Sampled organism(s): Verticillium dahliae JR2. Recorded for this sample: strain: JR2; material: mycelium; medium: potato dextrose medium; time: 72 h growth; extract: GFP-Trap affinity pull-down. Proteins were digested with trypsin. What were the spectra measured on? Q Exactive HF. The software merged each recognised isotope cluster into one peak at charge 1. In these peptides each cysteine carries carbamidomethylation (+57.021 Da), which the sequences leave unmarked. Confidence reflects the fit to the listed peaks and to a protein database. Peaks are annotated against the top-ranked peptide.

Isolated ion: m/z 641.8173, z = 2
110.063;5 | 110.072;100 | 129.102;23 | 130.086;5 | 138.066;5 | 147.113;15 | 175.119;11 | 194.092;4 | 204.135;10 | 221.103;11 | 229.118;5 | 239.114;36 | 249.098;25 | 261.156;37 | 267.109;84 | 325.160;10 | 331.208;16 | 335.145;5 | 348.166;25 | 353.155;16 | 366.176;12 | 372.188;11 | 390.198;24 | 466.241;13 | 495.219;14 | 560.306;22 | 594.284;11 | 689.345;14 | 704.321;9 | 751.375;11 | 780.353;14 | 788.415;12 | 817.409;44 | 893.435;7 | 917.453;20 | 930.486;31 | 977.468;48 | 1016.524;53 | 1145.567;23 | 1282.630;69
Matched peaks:
m/z 110.07: imm. H
m/z 129.10: y1-H2O
m/z 130.09: y1-NH3
m/z 147.11: y1
m/z 204.14: y2
m/z 229.12: int. EV
m/z 239.11: a2
m/z 249.10: b2-H2O
m/z 261.16: y3
m/z 267.11: b2
m/z 348.17: b3-H2O
m/z 366.18: b3
m/z 372.19: y4-H2O
m/z 390.20: y4
m/z 495.22: b4
m/z 560.31: y6
m/z 594.28: b5
m/z 689.35: y7
m/z 780.35: b7
m/z 788.42: y8
m/z 893.44: b8
m/z 917.45: y9
m/z 1016.52: y10
m/z 1145.57: y11
m/z 1282.63: precursor
Best match: HEVEVEGIEGGK 99%
Calculated mass: 1281.6201 Da; Error: -0.0 ppm; Bonds covered: 11 of 11; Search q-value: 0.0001